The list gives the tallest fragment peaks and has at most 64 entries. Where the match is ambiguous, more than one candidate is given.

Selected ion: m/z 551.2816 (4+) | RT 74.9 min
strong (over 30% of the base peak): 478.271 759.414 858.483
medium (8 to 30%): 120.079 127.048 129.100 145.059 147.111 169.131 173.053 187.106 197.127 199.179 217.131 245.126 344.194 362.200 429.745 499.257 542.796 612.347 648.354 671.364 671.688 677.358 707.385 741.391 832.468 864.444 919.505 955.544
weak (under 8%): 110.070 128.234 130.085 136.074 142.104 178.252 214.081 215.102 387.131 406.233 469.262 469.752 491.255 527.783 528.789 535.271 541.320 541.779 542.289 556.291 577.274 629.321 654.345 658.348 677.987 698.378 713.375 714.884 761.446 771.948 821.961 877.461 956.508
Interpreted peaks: 147.111 (y1 +K) | 406.233 (y4 +TSA) | 535.271 (y5 +E) | 648.354 (y6 +L) | 761.446 (y7 +I) | 832.468 (y8 +A) | 919.505 (y9 +S) | 528.789 (y10++ +H) | 707.385 (y13++ +PLF) | 821.961 (y15++ +TK) | 658.348 (y18+++ +SDQ) | 677.358 (y19+++ +G) | 173.053 (b2 +GD) | 129.100 (y1-H2O) | 130.085 (y1-NH3) | 698.378 (y13-H2O++) | 877.461 (y16-NH3++) | 145.059 (a2) | 110.070 (Imm-H) | 120.079 (Imm-F)
Assignment: GDGSDQTKPLFHSAILETSAK, 99%
Modified residues: none
Calculated monoisotopic mass: 2201.0964 Da
Mass error: +0.4 ppm
Backbone bonds with an ion: 12 of 20
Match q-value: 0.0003
Measured neutral mass: 2201.097 Da
Stretches of unproven order: G1-D2, S4-Q6, T7-K8, P9-F11, T18-A20
Probably co-isolated: FPVFIHSQK/2 at m/z 551.81, with 245.126 (b2) | 344.194 (b3) | 362.200 (y3) | 499.257 (y4) | 612.347 (y5) | 759.414 (y6) | 858.483 (y7)

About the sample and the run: The sample: organism: Saccharomyces cerevisiae. Digestion was done with trypsin. Fragmentation method: HCD.